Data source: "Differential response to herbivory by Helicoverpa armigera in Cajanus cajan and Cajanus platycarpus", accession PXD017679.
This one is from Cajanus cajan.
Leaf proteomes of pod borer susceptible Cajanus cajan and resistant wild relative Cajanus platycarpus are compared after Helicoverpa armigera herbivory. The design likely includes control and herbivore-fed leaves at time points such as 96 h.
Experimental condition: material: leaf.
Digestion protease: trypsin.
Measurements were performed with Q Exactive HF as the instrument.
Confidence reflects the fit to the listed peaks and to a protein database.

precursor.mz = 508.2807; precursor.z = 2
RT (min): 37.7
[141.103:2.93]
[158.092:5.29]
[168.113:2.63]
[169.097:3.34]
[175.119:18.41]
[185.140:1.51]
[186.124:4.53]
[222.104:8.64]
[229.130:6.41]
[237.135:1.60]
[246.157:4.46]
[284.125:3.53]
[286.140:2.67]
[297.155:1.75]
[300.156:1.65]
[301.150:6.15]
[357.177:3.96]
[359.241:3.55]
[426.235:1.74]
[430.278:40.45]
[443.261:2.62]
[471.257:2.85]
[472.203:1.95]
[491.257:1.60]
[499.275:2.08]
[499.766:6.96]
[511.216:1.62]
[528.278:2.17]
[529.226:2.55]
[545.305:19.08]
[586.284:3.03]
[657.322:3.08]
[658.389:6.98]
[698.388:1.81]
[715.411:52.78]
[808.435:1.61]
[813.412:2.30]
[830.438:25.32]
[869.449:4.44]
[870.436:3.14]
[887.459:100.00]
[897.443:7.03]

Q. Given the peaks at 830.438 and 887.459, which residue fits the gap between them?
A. The gap comes to 57.021. The residue that fits is glycine (G), residue mass 57.021.

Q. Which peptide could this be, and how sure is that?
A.
1. KGDGLDAIAR (almost certain, 99%)

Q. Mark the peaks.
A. 158.09 y1-NH3, 168.11 b2-H2O, 169.10 b2-NH3, 175.12 y1, 186.12 b2, 229.13 y2-NH3, 246.16 y2, 284.13 b3-NH3, 286.14 internal DGL, 300.16 internal LDA, 301.15 b3, 357.18 internal GLDA, 359.24 y3, 430.28 y4, 443.26 a5, 471.26 b5, 499.28 p-H2O^2+, 499.77 p-NH3^2+, 528.28 y5-NH3, 545.31 y5, 586.28 b6, 657.32 b7, 658.39 y6, 698.39 y7-NH3, 715.41 y7, 813.41 y8-NH3, 830.44 y8, 869.45 y9-H2O, 870.44 y9-NH3, 887.46 y9